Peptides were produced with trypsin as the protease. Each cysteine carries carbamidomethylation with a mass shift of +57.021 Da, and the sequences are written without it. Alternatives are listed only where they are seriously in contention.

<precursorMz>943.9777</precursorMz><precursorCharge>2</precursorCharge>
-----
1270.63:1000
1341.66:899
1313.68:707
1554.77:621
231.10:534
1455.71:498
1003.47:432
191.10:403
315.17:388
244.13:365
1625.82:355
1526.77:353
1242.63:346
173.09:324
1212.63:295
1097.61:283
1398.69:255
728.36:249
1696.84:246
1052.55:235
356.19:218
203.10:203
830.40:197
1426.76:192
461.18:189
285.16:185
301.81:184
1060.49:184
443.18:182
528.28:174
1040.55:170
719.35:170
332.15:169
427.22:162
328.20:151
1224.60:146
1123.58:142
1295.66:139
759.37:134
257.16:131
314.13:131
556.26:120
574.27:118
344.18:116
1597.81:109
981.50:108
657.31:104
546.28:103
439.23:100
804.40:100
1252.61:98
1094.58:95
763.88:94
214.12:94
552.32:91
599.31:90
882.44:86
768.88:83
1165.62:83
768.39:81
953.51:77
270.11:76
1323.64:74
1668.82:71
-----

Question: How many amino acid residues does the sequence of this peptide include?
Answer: Its length is 20 residues.

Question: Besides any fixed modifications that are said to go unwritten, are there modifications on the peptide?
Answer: The answer is no.

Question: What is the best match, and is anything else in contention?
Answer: {"TETELTDGRGPIAGGVAATA": "confident"}

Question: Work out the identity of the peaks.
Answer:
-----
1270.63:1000 b(12)+
1341.66:899 b(13)+
1313.68:707 y(15)+
1554.77:621 b(16)+
231.10:534 b(2)+
1455.71:498 b(15)+
1003.47:432 b(9)+
191.10:403 y(2)+
315.17:388 y(4)-H2O+
244.13:365 y(3)-H2O+
1625.82:355 b(17)+
1526.77:353 a(16)+
1242.63:346 a(12)+
173.09:324 y(2)-H2O+
1212.63:295 y(14)+
1097.61:283 y(13)+
1398.69:255 b(14)+
728.36:249 b(15)++
1696.84:246 b(18)+
1052.55:235 none
356.19:218 none
203.10:203 a(2)+
830.40:197 none
1426.76:192 y(16)+
461.18:189 b(4)+
285.16:185 int. AGGV
301.81:184 none
1060.49:184 b(10)+
443.18:182 b(4)-H2O+
528.28:174 y(7)-H2O+
1040.55:170 none
719.35:170 b(15)-H2O++
332.15:169 b(3)+
427.22:162 none
328.20:151 none
1224.60:146 none
1123.58:142 none
1295.66:139 y(15)-H2O+
759.37:134 none
257.16:131 none
314.13:131 b(3)-H2O+
556.26:120 b(5)-H2O+
574.27:118 b(5)+
344.18:116 int. TEL
1597.81:109 a(17)+
981.50:108 none
657.31:104 b(6)-H2O+
546.28:103 a(5)+
439.23:100 none
804.40:100 b(17)-H2O++
1252.61:98 b(12)-H2O+
1094.58:95 none
763.88:94 none
214.12:94 int. GGV
552.32:91 none
599.31:90 y(8)-H2O+
882.44:86 none
768.88:83 b(16)-H2O++
1165.62:83 none
768.39:81 none
953.51:77 none
270.11:76 none
1323.64:74 none
1668.82:71 none
-----

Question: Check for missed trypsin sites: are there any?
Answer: After R9; 1 in total.

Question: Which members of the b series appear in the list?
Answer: b2, b3, b4, b5, b9, b10, b12, b13, b14, b15, b16, b17 and b18.